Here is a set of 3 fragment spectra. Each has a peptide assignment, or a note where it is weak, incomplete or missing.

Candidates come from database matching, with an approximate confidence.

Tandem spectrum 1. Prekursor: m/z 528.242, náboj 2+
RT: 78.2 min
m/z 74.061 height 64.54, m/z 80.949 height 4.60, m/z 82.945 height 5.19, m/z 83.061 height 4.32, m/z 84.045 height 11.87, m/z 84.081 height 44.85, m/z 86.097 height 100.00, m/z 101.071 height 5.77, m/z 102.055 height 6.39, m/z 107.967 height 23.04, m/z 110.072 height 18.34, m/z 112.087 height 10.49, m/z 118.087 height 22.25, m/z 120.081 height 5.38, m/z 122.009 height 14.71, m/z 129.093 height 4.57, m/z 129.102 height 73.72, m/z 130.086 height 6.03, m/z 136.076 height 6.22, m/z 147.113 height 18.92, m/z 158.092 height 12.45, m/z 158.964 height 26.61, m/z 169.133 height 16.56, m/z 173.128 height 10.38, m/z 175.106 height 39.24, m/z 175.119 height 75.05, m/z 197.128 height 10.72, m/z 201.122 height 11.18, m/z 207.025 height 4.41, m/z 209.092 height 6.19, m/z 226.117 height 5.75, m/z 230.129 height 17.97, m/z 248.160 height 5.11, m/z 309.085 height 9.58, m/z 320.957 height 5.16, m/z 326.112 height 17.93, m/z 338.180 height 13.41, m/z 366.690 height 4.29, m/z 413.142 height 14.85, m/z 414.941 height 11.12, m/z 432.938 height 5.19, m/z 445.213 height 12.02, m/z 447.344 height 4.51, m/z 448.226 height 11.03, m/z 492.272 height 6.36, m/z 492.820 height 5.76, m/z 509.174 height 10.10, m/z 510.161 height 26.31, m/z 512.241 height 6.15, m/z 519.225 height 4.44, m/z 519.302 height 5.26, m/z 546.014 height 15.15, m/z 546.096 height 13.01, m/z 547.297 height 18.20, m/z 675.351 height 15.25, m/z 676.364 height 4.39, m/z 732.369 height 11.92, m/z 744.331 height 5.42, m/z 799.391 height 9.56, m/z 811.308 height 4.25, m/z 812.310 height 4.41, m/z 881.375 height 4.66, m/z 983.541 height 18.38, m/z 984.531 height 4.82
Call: RQYVQGC[+45.9877]GV
Chance of being right: 80%
Peaks accounted for: imm(Q-NH3) at 84.05, imm(Q) at 101.07, imm(R-NH3) at 112.09, y1 at 118.09, imm(Y) at 136.08, y2 at 175.11, b5++ at 338.18, b6++ at 366.69, b3 at 448.23, y5 at 509.17, precursor-H2O++ at 519.23, a4 at 519.30, b4 at 547.30, b5 at 675.35, b6 at 732.37, b7 at 881.38

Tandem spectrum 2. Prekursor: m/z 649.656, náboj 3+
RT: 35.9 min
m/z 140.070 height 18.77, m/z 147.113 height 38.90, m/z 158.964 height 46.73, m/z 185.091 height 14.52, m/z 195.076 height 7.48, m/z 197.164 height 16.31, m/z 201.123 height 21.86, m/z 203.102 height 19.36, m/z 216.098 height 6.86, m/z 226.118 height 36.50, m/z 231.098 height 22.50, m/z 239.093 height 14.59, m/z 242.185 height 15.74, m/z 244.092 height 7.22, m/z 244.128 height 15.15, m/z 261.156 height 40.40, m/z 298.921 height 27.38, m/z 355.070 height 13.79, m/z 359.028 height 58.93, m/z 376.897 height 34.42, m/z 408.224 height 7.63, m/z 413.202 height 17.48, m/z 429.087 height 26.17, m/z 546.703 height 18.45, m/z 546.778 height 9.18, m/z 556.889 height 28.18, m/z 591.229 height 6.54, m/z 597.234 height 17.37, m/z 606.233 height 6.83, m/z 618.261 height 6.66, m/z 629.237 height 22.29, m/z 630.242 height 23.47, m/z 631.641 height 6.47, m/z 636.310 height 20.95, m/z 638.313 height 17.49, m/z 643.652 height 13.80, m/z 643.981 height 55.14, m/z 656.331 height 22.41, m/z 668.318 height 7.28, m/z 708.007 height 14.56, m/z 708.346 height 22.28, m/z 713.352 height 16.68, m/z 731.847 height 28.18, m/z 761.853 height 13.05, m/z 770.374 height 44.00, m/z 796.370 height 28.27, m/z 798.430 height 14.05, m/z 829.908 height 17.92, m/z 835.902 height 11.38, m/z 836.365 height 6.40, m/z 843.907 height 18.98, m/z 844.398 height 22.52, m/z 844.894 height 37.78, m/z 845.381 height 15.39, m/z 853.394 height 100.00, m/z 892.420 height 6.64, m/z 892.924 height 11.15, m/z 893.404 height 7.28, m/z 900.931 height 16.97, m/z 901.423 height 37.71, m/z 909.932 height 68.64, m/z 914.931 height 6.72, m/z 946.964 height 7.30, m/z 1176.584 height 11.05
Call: unknown

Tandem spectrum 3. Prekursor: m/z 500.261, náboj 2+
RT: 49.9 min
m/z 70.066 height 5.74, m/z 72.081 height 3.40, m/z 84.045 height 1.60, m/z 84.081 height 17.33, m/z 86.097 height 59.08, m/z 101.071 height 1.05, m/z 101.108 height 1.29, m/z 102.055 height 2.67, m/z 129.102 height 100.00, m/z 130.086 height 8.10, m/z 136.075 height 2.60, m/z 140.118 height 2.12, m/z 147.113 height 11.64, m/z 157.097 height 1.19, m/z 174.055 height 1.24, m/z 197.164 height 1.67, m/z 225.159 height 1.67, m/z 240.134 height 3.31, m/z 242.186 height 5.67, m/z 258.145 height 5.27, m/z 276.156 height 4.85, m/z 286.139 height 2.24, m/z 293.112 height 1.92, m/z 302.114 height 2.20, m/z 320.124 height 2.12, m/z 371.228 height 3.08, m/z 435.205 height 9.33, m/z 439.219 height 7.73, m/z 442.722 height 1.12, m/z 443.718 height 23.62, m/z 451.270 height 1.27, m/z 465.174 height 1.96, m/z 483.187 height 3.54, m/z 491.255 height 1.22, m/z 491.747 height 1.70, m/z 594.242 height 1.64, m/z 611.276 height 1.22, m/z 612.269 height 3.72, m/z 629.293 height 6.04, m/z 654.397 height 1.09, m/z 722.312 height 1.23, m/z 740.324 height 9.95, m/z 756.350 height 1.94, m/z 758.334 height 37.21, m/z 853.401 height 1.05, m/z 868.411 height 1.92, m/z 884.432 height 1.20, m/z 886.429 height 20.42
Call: LKSEEHEK
Chance of being right: 60%
Peaks accounted for: imm(E-H2O) at 84.05, imm(K-NH3) at 84.08, imm(L/I) at 86.10, imm(K) at 101.11, imm(E) at 102.06, y1-H2O at 129.10, y1-NH3 at 130.09, y1 at 147.11, b2-NH3 at 225.16, b2 at 242.19, y2-H2O at 258.15, y2 at 276.16, y7-NH3++ at 435.21, y7++ at 443.72, int SEEH at 483.19, precursor-H2O++ at 491.26, precursor-NH3++ at 491.75, y6-H2O at 740.32, y6 at 758.33, b7 at 853.40, y7-H2O at 868.41, y7 at 886.43

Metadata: Protease: trypsin. The measurements used Q Exactive as the mass spectrometer and HCD for fragmentation.